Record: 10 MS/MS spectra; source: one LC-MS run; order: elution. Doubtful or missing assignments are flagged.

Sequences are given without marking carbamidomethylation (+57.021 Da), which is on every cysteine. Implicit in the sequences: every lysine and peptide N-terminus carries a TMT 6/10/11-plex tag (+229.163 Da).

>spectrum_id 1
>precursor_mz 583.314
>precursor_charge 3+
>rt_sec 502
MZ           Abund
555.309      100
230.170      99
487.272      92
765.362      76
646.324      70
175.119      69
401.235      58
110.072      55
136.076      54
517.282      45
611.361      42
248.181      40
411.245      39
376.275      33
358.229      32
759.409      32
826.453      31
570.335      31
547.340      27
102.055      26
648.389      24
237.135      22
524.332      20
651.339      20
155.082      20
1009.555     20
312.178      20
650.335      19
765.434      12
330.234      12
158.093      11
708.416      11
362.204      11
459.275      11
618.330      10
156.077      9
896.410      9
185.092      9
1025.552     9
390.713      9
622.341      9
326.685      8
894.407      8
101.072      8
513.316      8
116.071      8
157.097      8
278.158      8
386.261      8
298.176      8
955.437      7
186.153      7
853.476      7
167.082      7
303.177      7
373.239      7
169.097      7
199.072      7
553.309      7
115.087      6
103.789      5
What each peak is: 175.119 [y1 +R] | 303.177 [y3 +GA] | 513.316 [y5 +PI] | 570.335 [y6 +G] | 826.453 [y9 +GAQ] | 1025.552 [y12 +GAA] | 401.235 [b2 +GN] | 555.309 [b4 +PG] | 158.093 [y1-NH3] | 553.309 [y6-NH3] | 373.239 [a2] | 101.072 [imm(Q)] | 230.170 [whole tag]
Rank 1: GNPGPAGAAGAQGPIGAR
Confidence in the match: 0.90
Share of listed intensity explained: 30%
Cleavages seen: 8 of 17
From protein: Collagen alpha-2(I) chain isoform X1 (col1a2, Q6IQX2)
Species: Danio rerio
Neutral mass: 1746.920 Da
Probably mixed in: QEYDESGPSIVHR (3+, m/z 582.62): 312.178 [y2] | 411.245 [y3] | 487.272 [b2] | 524.332 [y4] | 611.361 [y5] | 650.335 [b3] | 708.416 [y6] | 765.362 [b4] | 765.434 [y7] | 894.407 [b5]

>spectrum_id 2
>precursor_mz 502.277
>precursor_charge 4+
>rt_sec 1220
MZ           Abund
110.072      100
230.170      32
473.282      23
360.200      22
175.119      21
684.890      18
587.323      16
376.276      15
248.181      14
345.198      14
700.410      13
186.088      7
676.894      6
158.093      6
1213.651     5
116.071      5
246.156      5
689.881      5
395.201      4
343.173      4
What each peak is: 175.119 [y1 +R] | 246.156 [y2 +A] | 360.200 [y3 +N] | 473.282 [y4 +I] | 345.198 [b1 +D] | 587.323 [b3 +LE] | 700.410 [b4 +I] | 158.093 [y1-NH3] | 343.173 [y3-NH3] | 689.881 [b11-H2O^2+] | 186.088 [int. NA] | 110.072 [imm(H)] | 230.170 [whole tag]
Rank 1: DLEIERPVAGSHINAR
Confidence in the match: 0.90
Share of listed intensity explained: 80%
Cleavages seen: 7 of 15
From protein: Protein NDRG1a isoform X1 (ndrg1a, A0AC58HZ95)
Species: Danio rerio
Neutral mass: 2005.079 Da

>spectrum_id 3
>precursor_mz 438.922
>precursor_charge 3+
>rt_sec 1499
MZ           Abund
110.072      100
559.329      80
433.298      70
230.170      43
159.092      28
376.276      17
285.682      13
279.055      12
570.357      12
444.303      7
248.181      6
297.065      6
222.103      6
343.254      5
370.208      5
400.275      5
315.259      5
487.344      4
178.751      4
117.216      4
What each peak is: 376.276 [y1 +K] | 433.298 [y2 +G] | 570.357 [y3 +H] | 285.682 [y3^2+] | 343.254 [b1 +L] | 444.303 [b2 +T] | 559.329 [b3 +D] | 370.208 [y4-NH3^2+] | 315.259 [a1] | 110.072 [imm(H)] | 159.092 [imm(W)] | 230.170 [whole tag]
Rank 1: LTDWHGK
Confidence in the match: 0.99
Share of listed intensity explained: 89%
Cleavages seen: 6 of 6
From protein: phosphoenolpyruvate carboxykinase (GTP) (pck2, Q6P3H6)
Species: Danio rerio
Neutral mass: 1313.744 Da

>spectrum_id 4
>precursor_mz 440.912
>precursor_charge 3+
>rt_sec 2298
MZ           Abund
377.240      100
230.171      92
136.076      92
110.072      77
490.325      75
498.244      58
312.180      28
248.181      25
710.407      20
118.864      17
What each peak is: 312.180 [y2 +HR] | 498.244 [y4 +GE] | 377.240 [b1 +F] | 490.325 [b2 +I] | 710.407 [b4 +YG] | 110.072 [imm(H)] | 136.076 [imm(Y)] | 230.171 [whole tag]
Rank 1: FIYGLGEHR
Confidence in the match: 0.99
Share of listed intensity explained: 93%
Cleavages seen: 5 of 8
From protein: Lysosomal alpha-glucosidase isoform X1 (gaa2, A0A8M3AXU8)
Species: Danio rerio
Neutral mass: 1319.714 Da

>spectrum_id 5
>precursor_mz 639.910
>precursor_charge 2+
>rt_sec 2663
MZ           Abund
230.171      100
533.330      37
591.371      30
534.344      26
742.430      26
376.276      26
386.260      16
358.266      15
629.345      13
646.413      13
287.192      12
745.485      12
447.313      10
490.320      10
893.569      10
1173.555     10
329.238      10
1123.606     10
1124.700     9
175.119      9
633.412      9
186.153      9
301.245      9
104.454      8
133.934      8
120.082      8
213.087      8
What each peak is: 376.276 [y1 +K] | 447.313 [y2 +A] | 534.344 [y3 +S] | 633.412 [y4 +V] | 893.569 [y6 +FI] | 287.192 [b1 +G] | 386.260 [b2 +V] | 533.330 [b3 +F] | 646.413 [b4 +I] | 745.485 [b5 +V] | 358.266 [a2] | 120.082 [imm(F)] | 230.171 [whole tag]
Rank 1: GVFIVSAK
Confidence in the match: 0.99
Share of listed intensity explained: 63%
Cleavages seen: 7 of 7
From protein: 3-ketoacyl-CoA thiolase, mitochondrial (acaa2, Q7ZVG1)
Species: Danio rerio
Neutral mass: 1277.805 Da

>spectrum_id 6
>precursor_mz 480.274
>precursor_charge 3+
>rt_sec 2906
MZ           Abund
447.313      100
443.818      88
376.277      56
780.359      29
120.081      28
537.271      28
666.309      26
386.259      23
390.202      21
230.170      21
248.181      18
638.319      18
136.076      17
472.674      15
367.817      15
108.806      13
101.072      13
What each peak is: 376.277 [y1 +K] | 447.313 [y2 +A] | 390.202 [b1 +C] | 537.271 [b2 +F] | 666.309 [b3 +E] | 780.359 [b4 +N] | 638.319 [a3] | 120.081 [imm(F)] | 230.170 [whole tag]
Rank 1: CFENVLAK
Confidence in the match: 0.99
Share of listed intensity explained: 62%
Cleavages seen: 6 of 7
From protein: Glutathione S-transferase (gstp1.2, Q9DDU5)
Species: Danio rerio
Neutral mass: 1437.800 Da

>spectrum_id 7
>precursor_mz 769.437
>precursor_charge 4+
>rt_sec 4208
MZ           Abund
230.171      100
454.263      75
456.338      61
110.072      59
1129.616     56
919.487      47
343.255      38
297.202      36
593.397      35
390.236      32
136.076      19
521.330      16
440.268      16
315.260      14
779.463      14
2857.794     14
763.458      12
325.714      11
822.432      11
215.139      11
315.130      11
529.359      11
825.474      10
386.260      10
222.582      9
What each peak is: 822.432 [y8] | 919.487 [y9 +P] | 1129.616 [y11 +PL] | 825.474 [y13^2+ +YK] | 343.255 [b1 +L] | 456.338 [b2 +L] | 593.397 [b3 +H] | 297.202 [b3^2+] | 325.714 [b4^2+ +G] | 779.463 [b5 +E] | 390.236 [b5^2+] | 454.263 [b6^2+ +Q] | 315.260 [a1] | 215.139 [int. TL] | 315.130 [int. GEQ] | 521.330 [int. YK] | 763.458 [int. ELYK] | 110.072 [imm(H)] | 136.076 [imm(Y)] | 230.171 [whole tag]
Rank 1: LLHGEQYLELYKPLPTSGTLTSR
Confidence in the match: 0.90
Share of listed intensity explained: 92%
Cleavages seen: 10 of 22
From protein: Peroxisomal multifunctional enzyme type 2 (hsd17b4, Q8AYH1)
Species: Danio rerio
Neutral mass: 3073.719 Da

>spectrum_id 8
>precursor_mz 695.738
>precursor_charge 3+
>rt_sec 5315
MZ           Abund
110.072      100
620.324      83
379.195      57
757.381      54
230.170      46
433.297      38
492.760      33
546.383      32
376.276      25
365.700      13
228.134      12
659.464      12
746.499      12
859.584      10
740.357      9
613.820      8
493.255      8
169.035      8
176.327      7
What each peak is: 376.276 [y1 +K] | 433.297 [y2 +G] | 546.383 [y3 +L] | 659.464 [y4 +L] | 746.499 [y5 +S] | 859.584 [y6 +L] | 620.324 [b3 +EFN] | 757.381 [b4 +H] | 379.195 [b4^2+] | 492.760 [b6^2+ +IN] | 613.820 [b8^2+ +LE] | 740.357 [b4-NH3] | 228.134 [int. IN] | 110.072 [imm(H)] | 230.170 [whole tag]
Rank 1: EFNHINLELSLLGK
Confidence in the match: 0.99
Share of listed intensity explained: 94%
Cleavages seen: 9 of 13
From protein: Large ribosomal subunit protein uL6 (rpl9, Q6DRM3)
Species: Danio rerio
Neutral mass: 2084.192 Da

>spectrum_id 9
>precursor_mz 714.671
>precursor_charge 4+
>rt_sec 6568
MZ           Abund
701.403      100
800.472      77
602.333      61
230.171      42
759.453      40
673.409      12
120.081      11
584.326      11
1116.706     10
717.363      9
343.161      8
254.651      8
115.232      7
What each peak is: 759.453 [y7] | 1116.706 [y8 +K] | 602.333 [b4] | 701.403 [b5 +V] | 800.472 [b6 +V] | 584.326 [b4-H2O] | 673.409 [a5] | 343.161 [int. VEN] | 120.081 [imm(F)] | 230.171 [whole tag]
Rank 1: VEGSVVLSGVVENLQKPVVAFAR
Confidence in the match: 0.60
Neutral mass: 2854.655 Da

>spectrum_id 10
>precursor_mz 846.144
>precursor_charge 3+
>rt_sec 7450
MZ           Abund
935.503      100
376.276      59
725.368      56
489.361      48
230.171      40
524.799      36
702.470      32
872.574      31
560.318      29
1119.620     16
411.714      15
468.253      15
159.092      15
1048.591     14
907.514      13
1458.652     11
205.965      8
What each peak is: 376.276 [y1 +K] | 489.361 [y2 +I] | 702.470 [y4 +NV] | 872.574 [y6 +GL] | 725.368 [b5] | 935.503 [b7 +PL] | 1048.591 [b8 +L] | 1119.620 [b9 +A] | 907.514 [a7] | 159.092 [imm(W)] | 230.171 [whole tag]
Rank 1: YTSSGPLLAMVWEGLNVIK
Confidence in the match: 0.90
Share of listed intensity explained: 79%
Cleavages seen: 8 of 18
From protein: Nucleoside diphosphate kinase (nme2b.2, Q7SXL4)
Species: Danio rerio
Neutral mass: 2535.410 Da

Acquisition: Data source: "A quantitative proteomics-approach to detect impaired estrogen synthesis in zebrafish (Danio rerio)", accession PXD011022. Sample origin: Danio rerio. Conditions of this sample: material: liver; time: 21 days exposure. The sample was digested using trypsin. MS/MS acquired on Q Exactive.